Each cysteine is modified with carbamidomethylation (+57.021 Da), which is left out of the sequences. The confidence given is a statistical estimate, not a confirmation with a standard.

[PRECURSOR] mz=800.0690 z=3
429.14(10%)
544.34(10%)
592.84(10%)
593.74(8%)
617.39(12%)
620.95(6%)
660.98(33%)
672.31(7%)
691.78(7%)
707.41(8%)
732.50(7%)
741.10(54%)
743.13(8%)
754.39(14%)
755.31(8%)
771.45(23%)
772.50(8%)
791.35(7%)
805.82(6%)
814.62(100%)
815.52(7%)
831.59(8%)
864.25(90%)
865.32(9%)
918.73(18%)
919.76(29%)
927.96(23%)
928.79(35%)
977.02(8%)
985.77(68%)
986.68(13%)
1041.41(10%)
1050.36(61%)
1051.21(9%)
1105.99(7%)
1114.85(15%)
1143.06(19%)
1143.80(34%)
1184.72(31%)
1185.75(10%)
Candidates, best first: {"LGEEDQVFCK[Label:13C(6)15N(2)]PQQTIEYIGK[Label:13C(6)15N(2)]": 0.99}
Chemical formula: C93[13C]12H164N22[15N]4O35S; Precursor error: -0.2 ppm; Matched intensity: 72%; Bonds covered: 12 of 19; Protein match: Acetolactate synthase (ilvB, A0A0H3K9N7); Residues: 387-406; Residues whose order the peaks leave open: P11-Q13, T14-I15, E16-K20
Assigned peaks:
429.14(10%) b4
544.34(10%) b5
592.84(10%) y10 2+
593.74(8%) unknown
617.39(12%) y5
620.95(6%) unknown
660.98(33%) y11 2+
672.31(7%) b6
691.78(7%) unknown
707.41(8%) unknown
732.50(7%) unknown
741.10(54%) y12 2+
743.13(8%) unknown
754.39(14%) b7-NH3
755.31(8%) b7-NH3 isotope
771.45(23%) b7
772.50(8%) b7 isotope
791.35(7%) unknown
805.82(6%) unknown
814.62(100%) y13 2+
815.52(7%) unknown
831.59(8%) y7
864.25(90%) y14 2+
865.32(9%) unknown
918.73(18%) unknown
919.76(29%) unknown
927.96(23%) y15 2+
928.79(35%) unknown
977.02(8%) unknown
985.77(68%) y16 2+
986.68(13%) unknown
1041.41(10%) unknown
1050.36(61%) y17 2+
1051.21(9%) unknown
1105.99(7%) unknown
1114.85(15%) y18 2+
1143.06(19%) y19 2+
1143.80(34%) unknown
1184.72(31%) y10
1185.75(10%) y10 isotope

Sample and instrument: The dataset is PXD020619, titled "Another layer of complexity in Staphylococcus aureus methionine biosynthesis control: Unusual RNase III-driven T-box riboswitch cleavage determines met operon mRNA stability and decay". Species: Staphylococcus aureus subsp. aureus str. Newman. Digestion: trypsin. Fragments were measured at unit resolution, so match them within 0.5 m/z.